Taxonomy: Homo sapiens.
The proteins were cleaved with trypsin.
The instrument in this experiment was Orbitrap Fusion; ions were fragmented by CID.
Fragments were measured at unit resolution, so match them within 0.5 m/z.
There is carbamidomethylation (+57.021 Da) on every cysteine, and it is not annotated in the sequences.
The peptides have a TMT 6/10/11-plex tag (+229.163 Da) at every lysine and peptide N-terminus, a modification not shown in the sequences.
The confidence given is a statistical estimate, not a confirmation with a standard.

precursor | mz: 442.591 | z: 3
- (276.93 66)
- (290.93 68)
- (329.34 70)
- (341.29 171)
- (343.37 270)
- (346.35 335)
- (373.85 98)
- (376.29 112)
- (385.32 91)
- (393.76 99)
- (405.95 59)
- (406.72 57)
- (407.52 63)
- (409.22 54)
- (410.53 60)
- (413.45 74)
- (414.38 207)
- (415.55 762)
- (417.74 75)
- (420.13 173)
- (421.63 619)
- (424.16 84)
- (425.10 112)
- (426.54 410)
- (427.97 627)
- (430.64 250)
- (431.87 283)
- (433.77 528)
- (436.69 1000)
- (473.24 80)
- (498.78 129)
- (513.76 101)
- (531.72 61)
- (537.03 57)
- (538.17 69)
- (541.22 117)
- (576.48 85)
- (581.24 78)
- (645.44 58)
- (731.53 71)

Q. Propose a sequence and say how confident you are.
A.
#1 VGGHTM[+15.9949]LPIR (90%)

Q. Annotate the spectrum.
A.
385.32 y3
645.44 y5
373.85 y6++
329.34 b1
341.29 b5++
576.48 b9++
436.69 p-H2O+++

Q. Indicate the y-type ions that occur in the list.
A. y3, y5 and y6.